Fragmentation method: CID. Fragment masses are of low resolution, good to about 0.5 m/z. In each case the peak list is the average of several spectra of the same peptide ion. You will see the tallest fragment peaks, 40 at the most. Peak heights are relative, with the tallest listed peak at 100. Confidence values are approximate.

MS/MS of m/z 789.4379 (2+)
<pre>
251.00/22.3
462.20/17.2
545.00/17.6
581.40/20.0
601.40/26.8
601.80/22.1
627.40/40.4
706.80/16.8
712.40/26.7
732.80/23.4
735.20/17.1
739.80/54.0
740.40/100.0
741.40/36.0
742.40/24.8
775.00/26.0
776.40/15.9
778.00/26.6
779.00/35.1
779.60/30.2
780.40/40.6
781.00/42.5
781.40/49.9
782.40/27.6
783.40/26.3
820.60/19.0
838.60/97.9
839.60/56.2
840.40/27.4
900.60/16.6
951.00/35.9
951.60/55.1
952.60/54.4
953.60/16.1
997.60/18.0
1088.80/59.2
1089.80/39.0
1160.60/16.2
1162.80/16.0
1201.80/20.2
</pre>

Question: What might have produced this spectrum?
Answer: GGYVLHIGTVYGTLK, 99%

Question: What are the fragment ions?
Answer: y5 (581.40), y7 (781.40), y8 (838.60), y9 (951.60), y10 (1088.80), y10^2 (545.00), y11 (1201.80), y11^2 (601.40), y13^2 (732.80), b6 (627.40), b7 (740.40), b10 (997.60), b11 (1160.60), y8-H2O (820.60), a5 (462.20), a7 (712.40), precursor-H2O^2 (780.40), b7+i (741.40), y7+i (782.40), y8+i (839.60), y10+i (1089.80)

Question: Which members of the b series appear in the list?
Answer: b6, b7, b10 and b11.